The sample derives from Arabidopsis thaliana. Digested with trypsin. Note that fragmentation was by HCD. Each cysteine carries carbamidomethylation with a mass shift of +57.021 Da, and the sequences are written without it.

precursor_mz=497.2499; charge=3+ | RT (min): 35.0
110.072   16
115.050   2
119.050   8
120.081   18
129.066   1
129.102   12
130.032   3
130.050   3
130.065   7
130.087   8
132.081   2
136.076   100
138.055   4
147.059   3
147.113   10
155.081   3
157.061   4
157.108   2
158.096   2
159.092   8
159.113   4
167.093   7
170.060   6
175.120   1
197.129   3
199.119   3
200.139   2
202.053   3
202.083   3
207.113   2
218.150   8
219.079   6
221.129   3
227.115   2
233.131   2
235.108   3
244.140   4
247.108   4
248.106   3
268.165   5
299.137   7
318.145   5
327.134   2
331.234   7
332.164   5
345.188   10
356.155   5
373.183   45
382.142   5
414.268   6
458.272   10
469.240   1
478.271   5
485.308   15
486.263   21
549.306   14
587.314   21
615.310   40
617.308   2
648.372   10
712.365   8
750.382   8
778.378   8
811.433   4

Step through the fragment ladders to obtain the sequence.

A neutral mass of 1488.728 Da follows from the precursor at m/z 497.2499 with charge 3+.

y ladder from the C-terminus, baseline water + proton = 19.018:
y1 147.113: +128.095 = K
y2 218.150: +71.037 = A
y3 331.234: +113.084 = L/I
y4 478.271: +147.037 = M(+15.99)
y5 549.306: +71.035 = A
y6 712.365: +163.059 = Y
Interval from the last y ion to the full peptide (MH+): 777.37 = a gap that this step does not resolve

b series read N-terminus first; origin at a proton (1.007):
b2 244.140: +243.133 = a gap (could be D + K, or R + S, in either order)
b3 373.183: +129.043 = E
b4 486.263: +113.080 = L/I
b5 615.310: +129.047 = E
b6 778.378: +163.068 = Y

These steps get as far as [gap 243.133]ELEYYAM[Oxidation]LAK, leaving the gaps open. L is written for L/I.

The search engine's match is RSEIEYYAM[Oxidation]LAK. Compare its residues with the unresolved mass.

Gap 243.133 -> RS (243.133)
Its calculated mass is 1488.728 Da, and the precursor gives 1488.728.

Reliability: 0.99
Fragment matches:
m/z 136.08: imm. Y
m/z 373.18: b3
m/z 615.31: b5
m/z 587.31: a5
m/z 486.26: b4
m/z 485.31: y5-CH4SO
m/z 549.31: y5
m/z 129.10: y1-H2O
m/z 648.37: y6-CH4SO
m/z 147.11: y1
m/z 345.19: a3
m/z 458.27: a4
m/z 218.15: y2
m/z 130.09: y1-NH3
m/z 750.38: a6
m/z 778.38: b6
m/z 712.37: y6
m/z 299.14: internal YY-CO
m/z 331.23: y3
m/z 219.08: internal AM[Oxidation]
m/z 414.27: y4-CH4SO
m/z 382.14: internal YAM[Oxidation]
m/z 478.27: y4
m/z 356.16: b3-NH3
m/z 332.16: internal AM[Oxidation]L
m/z 244.14: b2
m/z 811.43: y7-CH4SO
m/z 235.11: internal YA
m/z 227.12: b2-NH3
m/z 327.13: internal YY
m/z 207.11: internal YA-CO
m/z 200.14: y2-H2O
m/z 469.24: b4-NH3